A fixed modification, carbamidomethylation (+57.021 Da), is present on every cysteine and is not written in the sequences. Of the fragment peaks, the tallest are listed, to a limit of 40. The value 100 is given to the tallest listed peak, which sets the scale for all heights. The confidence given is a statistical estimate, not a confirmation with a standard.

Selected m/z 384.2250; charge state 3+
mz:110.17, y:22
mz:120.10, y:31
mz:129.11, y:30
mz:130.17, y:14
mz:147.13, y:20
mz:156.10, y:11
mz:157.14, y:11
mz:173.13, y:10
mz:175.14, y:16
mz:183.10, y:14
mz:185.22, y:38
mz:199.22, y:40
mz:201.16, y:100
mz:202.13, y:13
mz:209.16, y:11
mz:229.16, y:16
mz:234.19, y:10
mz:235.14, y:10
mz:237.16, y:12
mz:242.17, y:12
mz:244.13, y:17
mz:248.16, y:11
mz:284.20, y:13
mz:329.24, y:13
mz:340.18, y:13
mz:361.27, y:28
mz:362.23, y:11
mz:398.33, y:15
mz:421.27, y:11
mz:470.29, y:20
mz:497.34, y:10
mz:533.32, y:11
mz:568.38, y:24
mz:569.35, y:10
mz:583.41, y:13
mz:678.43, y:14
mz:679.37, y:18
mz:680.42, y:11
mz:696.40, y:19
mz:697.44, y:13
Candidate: DLIIQAVNHK, probability 99%
PTMs: none | Chemical formula: C51H87N15O15 | Calculated mass: 1149.6506 Da | Bond coverage: 7 of 9 | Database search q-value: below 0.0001 | Source protein: Pyruvate ferredoxin/flavodoxin oxidoreductase, beta subunit (Nmar_0414, A9A5B1) | Species: Nitrosopumilus maritimus
Peak assignments: 110.17 is Imm-H, 129.11 is y1-H2O, 147.13 is y1, 201.16 is a2, 229.16 is b2, 284.20 is y2, 398.33 is y3, 497.34 is y4, 568.38 is y5, 569.35 is y5 isotope, 583.41 is b5, 679.37 is y6-NH3, 680.42 is y6-NH3 isotope, 696.40 is y6

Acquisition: The sample comes from Nitrosopumilus maritimus SCM1. Sample details: strain: SCM1; material: whole cells; medium: trace metal clean medium with 1 mM ammonia. The protein sample was treated with trypsin for digestion. Instrument | Orbitrap Fusion. Fragment m/z values are accurate only to about 0.5.